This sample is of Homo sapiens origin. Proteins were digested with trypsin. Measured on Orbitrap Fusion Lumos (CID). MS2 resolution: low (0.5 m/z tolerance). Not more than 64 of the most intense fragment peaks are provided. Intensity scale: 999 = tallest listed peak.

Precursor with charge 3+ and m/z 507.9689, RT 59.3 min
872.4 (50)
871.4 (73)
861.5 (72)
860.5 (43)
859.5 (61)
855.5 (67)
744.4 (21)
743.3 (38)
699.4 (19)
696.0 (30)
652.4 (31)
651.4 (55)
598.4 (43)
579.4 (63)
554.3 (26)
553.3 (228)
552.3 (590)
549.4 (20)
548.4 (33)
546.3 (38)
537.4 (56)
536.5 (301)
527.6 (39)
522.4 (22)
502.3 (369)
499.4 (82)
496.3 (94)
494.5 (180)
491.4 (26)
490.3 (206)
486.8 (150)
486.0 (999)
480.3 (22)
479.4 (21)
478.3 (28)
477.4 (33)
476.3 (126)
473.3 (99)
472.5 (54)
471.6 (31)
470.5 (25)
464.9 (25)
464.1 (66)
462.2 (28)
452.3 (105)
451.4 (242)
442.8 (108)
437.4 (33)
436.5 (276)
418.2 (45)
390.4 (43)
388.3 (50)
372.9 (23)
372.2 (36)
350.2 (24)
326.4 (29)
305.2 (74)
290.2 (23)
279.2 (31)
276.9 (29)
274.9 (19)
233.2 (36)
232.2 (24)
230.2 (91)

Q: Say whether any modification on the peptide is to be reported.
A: Yes, the peptide bears a TMTpro tag on the N-terminus and a TMTpro tag on K7.

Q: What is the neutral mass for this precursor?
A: Take the m/z, subtract 1.00728, multiply what remains by 3, and you get 1520.885 Da.

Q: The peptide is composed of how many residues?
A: A total of 7 residues.

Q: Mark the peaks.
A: 451.4 y_1 +K(tmtpro) | 552.3 y_2 +T | 651.4 y_3 +V | 390.4 y_4(2+) +Q | 743.3 b_3 +(tmtpro)-FYQ | 871.4 b_4 +Q | 436.5 b_4(2+) | 486.0 b_5(2+) +V | 536.5 b_6(2+) +T | 502.3 precursor-H2O(3+) | 553.3 y_2 M+1 | 652.4 y_3 M+1 | 744.4 b_3 M+1 | 872.4 b_4 M+1

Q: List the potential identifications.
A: {"(tmtpro)-FYQQVTK(tmtpro)": "very strong"}

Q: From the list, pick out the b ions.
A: b3, b4, b5 and b6.